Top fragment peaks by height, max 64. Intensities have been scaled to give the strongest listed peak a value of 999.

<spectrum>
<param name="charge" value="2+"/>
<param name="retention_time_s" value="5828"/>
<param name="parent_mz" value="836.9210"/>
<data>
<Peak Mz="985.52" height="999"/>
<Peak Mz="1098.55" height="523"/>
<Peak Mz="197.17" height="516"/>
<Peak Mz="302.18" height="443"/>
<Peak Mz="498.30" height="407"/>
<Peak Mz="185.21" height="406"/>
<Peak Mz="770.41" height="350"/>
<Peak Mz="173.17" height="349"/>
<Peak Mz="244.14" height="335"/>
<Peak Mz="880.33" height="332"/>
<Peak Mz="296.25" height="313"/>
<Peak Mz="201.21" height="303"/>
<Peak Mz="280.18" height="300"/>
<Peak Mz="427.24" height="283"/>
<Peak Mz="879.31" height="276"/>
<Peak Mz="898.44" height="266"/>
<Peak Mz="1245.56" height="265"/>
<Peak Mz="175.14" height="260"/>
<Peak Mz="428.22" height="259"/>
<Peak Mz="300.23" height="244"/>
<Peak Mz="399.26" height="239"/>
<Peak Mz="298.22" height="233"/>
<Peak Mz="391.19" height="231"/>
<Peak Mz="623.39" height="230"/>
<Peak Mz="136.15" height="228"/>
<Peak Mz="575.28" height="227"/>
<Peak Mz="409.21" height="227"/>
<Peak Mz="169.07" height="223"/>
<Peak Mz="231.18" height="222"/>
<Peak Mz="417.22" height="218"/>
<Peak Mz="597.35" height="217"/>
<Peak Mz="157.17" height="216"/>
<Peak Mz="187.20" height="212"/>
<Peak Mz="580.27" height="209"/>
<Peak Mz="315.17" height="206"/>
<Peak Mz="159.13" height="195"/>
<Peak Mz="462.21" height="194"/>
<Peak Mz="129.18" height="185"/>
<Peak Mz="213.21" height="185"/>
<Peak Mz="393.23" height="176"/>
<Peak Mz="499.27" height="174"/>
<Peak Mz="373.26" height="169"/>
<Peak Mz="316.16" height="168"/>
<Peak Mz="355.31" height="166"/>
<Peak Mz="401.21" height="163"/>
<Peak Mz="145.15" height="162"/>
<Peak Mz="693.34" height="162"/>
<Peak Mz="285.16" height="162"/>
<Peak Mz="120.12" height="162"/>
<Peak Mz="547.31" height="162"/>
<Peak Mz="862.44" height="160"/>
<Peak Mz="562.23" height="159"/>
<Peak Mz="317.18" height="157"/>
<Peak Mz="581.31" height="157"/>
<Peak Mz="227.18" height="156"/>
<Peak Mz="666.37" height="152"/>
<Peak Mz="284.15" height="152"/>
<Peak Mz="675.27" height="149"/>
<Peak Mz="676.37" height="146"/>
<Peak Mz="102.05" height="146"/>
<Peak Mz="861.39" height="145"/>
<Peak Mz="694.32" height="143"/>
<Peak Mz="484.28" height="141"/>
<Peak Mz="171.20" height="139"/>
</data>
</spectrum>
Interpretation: IADQFLSQFTEAFR
Chance of being right: 99%
Modified residues: none
Chemical formula: C77H113N19O23
Precursor mass error: +1.1 ppm
Measured neutral mass: 1671.827 Da
Fragment assignments:
175.14  y1
393.23  y3
623.39  y5
770.41  y6
898.44  y7
985.52  y8
1098.55  y9
1245.56  y10
185.21  b2
300.23  b3
428.22  b4
575.28  b5
547.31  a5
157.17  a2 or y1-H2O
120.12  F immonium

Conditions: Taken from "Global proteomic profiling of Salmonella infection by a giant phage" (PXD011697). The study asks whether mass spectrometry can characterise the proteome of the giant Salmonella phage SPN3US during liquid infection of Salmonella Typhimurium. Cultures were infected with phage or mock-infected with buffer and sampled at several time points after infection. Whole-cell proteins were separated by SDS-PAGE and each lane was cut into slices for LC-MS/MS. Digestion enzyme: trypsin. Instrument for these spectra: Orbitrap Fusion Lumos. Low-resolution MS/MS; allow 0.5 m/z on fragment masses.